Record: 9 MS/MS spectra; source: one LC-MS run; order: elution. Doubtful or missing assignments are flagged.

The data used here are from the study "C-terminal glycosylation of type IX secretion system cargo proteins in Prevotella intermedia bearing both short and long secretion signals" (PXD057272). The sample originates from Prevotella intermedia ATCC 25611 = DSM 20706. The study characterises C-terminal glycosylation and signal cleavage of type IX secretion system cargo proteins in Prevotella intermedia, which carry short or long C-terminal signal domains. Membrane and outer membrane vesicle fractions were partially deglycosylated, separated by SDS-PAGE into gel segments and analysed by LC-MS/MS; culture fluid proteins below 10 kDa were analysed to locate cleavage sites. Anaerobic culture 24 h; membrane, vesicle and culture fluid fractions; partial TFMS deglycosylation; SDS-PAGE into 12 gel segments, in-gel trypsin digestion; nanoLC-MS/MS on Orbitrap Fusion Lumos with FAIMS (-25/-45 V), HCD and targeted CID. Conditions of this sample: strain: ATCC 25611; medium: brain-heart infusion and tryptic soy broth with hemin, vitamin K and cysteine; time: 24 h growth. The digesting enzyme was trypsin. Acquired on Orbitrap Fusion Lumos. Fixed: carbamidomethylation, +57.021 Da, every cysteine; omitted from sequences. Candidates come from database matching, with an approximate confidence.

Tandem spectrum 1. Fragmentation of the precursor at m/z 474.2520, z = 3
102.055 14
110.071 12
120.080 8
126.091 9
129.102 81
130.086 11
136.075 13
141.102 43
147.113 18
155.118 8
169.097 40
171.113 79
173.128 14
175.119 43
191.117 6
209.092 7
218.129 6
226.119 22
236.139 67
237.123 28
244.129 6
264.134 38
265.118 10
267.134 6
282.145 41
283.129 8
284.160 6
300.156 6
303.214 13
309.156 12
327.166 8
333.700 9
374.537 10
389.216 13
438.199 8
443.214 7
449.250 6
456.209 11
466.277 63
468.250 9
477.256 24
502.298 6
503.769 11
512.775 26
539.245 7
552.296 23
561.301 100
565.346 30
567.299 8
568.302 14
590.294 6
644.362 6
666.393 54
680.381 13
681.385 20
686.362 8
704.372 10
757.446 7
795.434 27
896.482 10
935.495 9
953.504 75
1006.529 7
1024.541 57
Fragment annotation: 175.119 is y1, 303.214 is y2, 466.277 is y3, 565.346 is y4, 666.393 is y5, 333.700 is y5^2, 795.434 is y6, 896.482 is y7, 953.504 is y8, 477.256 is y8^2, 1024.541 is y9, 512.775 is y9^2, 561.301 is y10^2, 374.537 is y10^3, 300.156 is b2, 468.250 is b4, 449.250 is y3-17, 389.216 is y6-18^2, 935.495 is y8-18, 1006.529 is y9-18, 503.769 is y9-18^2, 552.296 is y10-18^2, 282.145 is b2-18, 283.129 is b2-17, 141.102 is int. PA-28, 169.097 is int. PA, 226.119 is int. PAG, 327.166 is int. PAGT, 456.209 is int. PAGTE, 102.055 is immonium E, 136.075 is immonium Y
Best hit: (ac)-EKPAGTETVYKR, probable
Cleavages seen: 10 of 11
Observed mass: 1419.734 Da

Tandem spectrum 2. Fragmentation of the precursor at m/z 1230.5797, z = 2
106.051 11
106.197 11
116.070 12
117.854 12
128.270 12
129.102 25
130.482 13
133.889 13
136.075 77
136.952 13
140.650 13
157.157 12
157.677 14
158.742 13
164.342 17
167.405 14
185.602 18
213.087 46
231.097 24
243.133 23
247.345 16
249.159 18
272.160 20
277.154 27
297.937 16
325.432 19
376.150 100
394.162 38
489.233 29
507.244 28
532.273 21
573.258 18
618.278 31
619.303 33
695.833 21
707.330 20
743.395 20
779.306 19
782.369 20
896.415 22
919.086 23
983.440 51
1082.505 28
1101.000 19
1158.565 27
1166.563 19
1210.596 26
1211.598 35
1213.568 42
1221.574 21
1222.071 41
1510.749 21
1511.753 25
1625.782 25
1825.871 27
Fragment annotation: 532.273 is y5, 619.303 is y6, 782.369 is y7, 896.415 is y8, 983.440 is y9, 1082.505 is y10, 1210.596 is y11, 1510.749 is y14, 231.097 is b2, 394.162 is b3, 507.244 is b4, 707.330 is b6, 129.102 is y1-18, 272.160 is y2-18, 213.087 is b2-18, 376.150 is b3-18, 489.233 is b4-18, 618.278 is b5-18, 1221.574 is precursor-18^2, 1222.071 is precursor-17^2, 243.133 is int. LE, 249.159 is int. YL-28, 277.154 is int. YL, 136.075 is immonium Y, 1211.598 is y11 13C, 1511.753 is y14 13C
Best hit: ETYLEAENGKDKVSNYSGNAE(me)K, probable
Cleavages seen: 12 of 21
Observed mass: 2459.145 Da

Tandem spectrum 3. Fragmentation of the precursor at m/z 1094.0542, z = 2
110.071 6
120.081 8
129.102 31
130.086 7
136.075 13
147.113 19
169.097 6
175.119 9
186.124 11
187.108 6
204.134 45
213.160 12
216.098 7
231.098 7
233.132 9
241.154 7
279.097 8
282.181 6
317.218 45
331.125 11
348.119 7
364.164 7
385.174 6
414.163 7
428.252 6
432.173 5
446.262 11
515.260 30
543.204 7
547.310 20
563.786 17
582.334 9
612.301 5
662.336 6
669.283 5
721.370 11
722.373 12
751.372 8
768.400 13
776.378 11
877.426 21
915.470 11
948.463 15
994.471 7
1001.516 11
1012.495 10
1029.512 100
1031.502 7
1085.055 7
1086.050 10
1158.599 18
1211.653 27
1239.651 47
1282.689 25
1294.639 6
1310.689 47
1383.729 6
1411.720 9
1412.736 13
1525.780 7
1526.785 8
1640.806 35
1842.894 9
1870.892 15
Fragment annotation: 147.113 is y1, 204.134 is y2, 317.218 is y3, 446.262 is y4, 547.310 is y5, 662.336 is y6, 776.378 is y7, 877.426 is y8, 948.463 is y9, 1158.599 is y11, 241.154 is b2, 582.334 is b6, 768.400 is b8, 915.470 is b9, 1029.512 is b10, 515.260 is b10^2, 563.786 is b11^2, 1239.651 is b12, 1310.689 is b13, 1525.780 is b15, 1640.806 is b16, 1870.892 is b18, 129.102 is y1-18, 130.086 is y1-17, 186.124 is y2-18, 187.108 is y2-17, 428.252 is y4-18, 751.372 is b8-17, 1012.495 is b10-17, 213.160 is a2, 1001.516 is a10, 1211.653 is a12, 1282.689 is a13, 1842.894 is a18, 1085.055 is precursor-18^2, 216.098 is int. TN, 231.098 is int. TE, 282.181 is int. PLA, 331.125 is int. TND, 432.173 is int. TNDT, 612.301 is int. PLATND, 120.081 is immonium F, 1526.785 is b15 13C
Best hit: (+26)-LTAGGRGEFNPLATNDTELGK, likely
Observed mass: 2186.094 Da

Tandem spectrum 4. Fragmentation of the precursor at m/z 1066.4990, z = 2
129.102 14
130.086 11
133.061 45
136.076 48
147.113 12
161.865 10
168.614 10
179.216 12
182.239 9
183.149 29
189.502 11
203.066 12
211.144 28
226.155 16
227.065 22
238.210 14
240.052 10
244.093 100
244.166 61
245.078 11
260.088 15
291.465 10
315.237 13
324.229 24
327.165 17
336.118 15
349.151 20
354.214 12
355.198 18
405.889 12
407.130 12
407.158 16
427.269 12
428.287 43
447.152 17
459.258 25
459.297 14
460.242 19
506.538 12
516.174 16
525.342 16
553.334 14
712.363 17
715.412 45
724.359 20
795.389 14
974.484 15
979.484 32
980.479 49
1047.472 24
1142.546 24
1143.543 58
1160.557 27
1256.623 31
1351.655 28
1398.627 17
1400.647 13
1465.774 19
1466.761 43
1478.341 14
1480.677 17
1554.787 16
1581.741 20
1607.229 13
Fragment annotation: 147.113 is y1, 244.166 is y2, 460.242 is y4, 724.359 is y6, 795.389 is y7, 980.479 is y9, 1143.543 is y10, 1256.623 is y11, 1466.761 is y13, 244.093 is b2, 407.158 is b3, 129.102 is y1-18, 130.086 is y1-17, 226.155 is y2-18, 355.198 is y3-18, 227.065 is b2-17, 447.152 is b4-17, 260.088 is int. GDS, 324.229 is int. PLL, 336.118 is int. YGD, 349.151 is int. QYG, 136.076 is immonium Y
Best hit: DQYGDSPLLYGQAYTSQ(deam)PK, likely
Observed mass: 2130.983 Da

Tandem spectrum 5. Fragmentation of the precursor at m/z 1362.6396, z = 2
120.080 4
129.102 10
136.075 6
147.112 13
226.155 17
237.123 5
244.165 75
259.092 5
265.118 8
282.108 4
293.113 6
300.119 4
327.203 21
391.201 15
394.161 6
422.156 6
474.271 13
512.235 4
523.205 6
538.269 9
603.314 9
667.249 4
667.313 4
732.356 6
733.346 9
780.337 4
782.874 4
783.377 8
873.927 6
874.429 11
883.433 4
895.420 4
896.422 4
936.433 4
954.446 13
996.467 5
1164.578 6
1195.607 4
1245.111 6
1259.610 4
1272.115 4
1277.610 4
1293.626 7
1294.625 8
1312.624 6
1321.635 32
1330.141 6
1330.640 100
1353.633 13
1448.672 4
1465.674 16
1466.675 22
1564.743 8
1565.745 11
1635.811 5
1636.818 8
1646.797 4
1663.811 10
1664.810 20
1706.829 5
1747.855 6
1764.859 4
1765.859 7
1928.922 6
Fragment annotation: none made
Best hit: not identified
Observed mass: 2723.265 Da

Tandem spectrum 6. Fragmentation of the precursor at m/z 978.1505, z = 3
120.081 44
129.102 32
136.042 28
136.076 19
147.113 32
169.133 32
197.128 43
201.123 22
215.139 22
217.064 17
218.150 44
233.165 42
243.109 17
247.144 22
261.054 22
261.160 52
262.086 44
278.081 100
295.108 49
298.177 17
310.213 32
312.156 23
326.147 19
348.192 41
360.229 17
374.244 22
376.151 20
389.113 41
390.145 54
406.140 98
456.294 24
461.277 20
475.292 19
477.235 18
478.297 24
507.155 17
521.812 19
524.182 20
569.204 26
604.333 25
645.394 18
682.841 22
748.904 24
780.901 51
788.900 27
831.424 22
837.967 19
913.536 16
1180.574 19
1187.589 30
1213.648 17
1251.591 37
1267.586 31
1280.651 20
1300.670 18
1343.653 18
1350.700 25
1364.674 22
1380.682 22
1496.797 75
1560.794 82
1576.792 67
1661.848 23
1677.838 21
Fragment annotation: 147.113 is y1, 218.150 is y2, 645.394 is y6, 1251.591 is y11, 1364.674 is y12, 682.841 is y12^2, 1560.794 is y14, 780.901 is y14^2, 1661.848 is y15, 831.424 is y15^2, 278.081 is b2, 406.140 is b3, 569.204 is b4, 129.102 is y1-18, 201.123 is y2-17, 1187.589 is y11-64, 1300.670 is y12-64, 1496.797 is y14-64, 748.904 is y14-64^2, 261.054 is b2-17, 389.113 is b3-17, 136.042 is a1, 298.177 is int. TPV, 310.213 is int. PVL, 348.192 is int. TVF, 360.229 is int. VFI, 374.244 is int. FIL, 461.277 is int. TVFI, 475.292 is int. FILT, 477.235 is int. ETVF, 120.081 is immonium F, 136.076 is immonium Y
Best hit: M(diox)NQYETVFILTPVLSDEQM(ox)KEAVAK, possible
Observed mass: 2931.430 Da

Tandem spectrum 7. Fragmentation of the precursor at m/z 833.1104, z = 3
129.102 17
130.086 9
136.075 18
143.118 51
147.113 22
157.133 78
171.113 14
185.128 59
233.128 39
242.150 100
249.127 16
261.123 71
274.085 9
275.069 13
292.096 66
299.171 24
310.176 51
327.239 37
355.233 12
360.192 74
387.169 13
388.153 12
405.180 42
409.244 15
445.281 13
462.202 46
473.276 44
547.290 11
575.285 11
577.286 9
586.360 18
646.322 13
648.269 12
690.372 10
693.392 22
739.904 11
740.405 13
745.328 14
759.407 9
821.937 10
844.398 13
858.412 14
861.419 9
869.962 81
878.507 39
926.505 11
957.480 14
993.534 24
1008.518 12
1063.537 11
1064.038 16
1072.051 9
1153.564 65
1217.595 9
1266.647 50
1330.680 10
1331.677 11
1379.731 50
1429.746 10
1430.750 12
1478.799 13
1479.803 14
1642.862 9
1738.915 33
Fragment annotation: 147.113 is y1, 310.176 is y2, 409.244 is y3, 693.392 is y6, 878.507 is y8, 993.534 is y9, 1153.564 is y10, 577.286 is y10^2, 1266.647 is y11, 1379.731 is y12, 690.372 is y12^2, 1478.799 is y13, 739.904 is y13^2, 1738.915 is y15, 869.962 is y15^2, 926.505 is y16^2, 1072.051 is y18^2, 185.128 is b2, 242.150 is b3, 355.233 is b4, 646.322 is b6, 759.407 is b7, 129.102 is y1-18, 130.086 is y1-17, 1063.537 is y18-17^2, 157.133 is a2, 327.239 is a4, 143.118 is int. LG-28, 171.113 is int. LG, 233.128 is int. PY-28, 261.123 is int. PY, 292.096 is int. QM(diox), 299.171 is int. GIQ, 360.192 is int. PYV, 405.180 is int. IQM(diox), 462.202 is int. GIQM(diox), 473.276 is int. IPYV, 586.360 is int. PYVLI, 136.075 is immonium Y, 740.405 is y13^2 13C, 1064.038 is y18-17^2 13C, 1479.803 is y13 13C
Best hit: ALGIQM(diox)IPYVLICDGKGNIVYK, probable
Cleavages seen: 15 of 21
Observed mass: 2496.309 Da

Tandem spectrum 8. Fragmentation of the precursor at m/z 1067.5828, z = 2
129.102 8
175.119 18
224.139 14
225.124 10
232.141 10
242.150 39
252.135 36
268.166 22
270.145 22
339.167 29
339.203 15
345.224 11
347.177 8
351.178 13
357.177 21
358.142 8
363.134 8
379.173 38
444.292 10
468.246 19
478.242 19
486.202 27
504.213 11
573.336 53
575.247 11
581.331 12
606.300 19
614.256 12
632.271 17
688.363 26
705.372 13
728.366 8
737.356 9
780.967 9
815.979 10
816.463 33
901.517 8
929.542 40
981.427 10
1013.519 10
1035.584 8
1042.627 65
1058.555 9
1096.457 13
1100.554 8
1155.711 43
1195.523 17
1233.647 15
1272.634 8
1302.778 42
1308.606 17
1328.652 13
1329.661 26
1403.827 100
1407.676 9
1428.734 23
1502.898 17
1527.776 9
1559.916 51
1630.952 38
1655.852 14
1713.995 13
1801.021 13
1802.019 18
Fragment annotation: 175.119 is y1, 232.141 is y2, 345.224 is y3, 444.292 is y4, 573.336 is y5, 688.363 is y6, 816.463 is y7, 929.542 is y8, 1042.627 is y9, 1155.711 is y10, 1302.778 is y11, 1403.827 is y12, 1502.898 is y13, 1559.916 is y14, 1630.952 is y15, 815.979 is y15^2, 270.145 is b2, 357.177 is b3, 504.213 is b4, 575.247 is b5, 632.271 is b6, 1713.995 is y16-64, 1801.021 is y17-64, 252.135 is b2-18, 339.167 is b3-18, 486.202 is b4-18, 614.256 is b6-18, 242.150 is a2, 1035.584 is precursor-64^2, 363.134 is int. SM(ox)AG, 1802.019 is y17-64 13C
Best hit: (ac)-NLSM(ox)AGVTFIIIKDEVLGR, probable
Cleavages seen: 17 of 18
From protein: Phosphoserine aminotransferase (serC, A0A2D3L5L3)
Taxon: Prevotella intermedia
Observed mass: 2133.151 Da

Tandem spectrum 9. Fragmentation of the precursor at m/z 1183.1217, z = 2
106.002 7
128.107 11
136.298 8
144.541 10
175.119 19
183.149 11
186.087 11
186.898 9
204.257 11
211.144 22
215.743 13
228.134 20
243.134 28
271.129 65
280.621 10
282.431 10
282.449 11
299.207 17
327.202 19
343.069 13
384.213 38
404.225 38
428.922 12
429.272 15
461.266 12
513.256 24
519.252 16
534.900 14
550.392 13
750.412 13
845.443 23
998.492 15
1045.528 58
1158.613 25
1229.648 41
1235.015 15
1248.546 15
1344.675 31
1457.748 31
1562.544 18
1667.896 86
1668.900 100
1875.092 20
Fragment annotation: 175.119 is y1, 404.225 is y3, 519.252 is y4, 845.443 is y7, 1045.528 is y9, 1158.613 is y10, 1229.648 is y11, 1344.675 is y12, 1457.748 is y13, 1667.896 is y15, 271.129 is b2, 384.213 is b3, 513.256 is b4, 128.107 is a1, 243.134 is a2, 183.149 is int. PI-28, 186.087 is int. GQ, 211.144 is int. PI, 327.202 is int. NVI, 1668.900 is y15 13C
Best hit: (ac)-IDLEGQPIIDAIAENVIDTQR, probable
Cleavages seen: 13 of 20
Observed mass: 2364.229 Da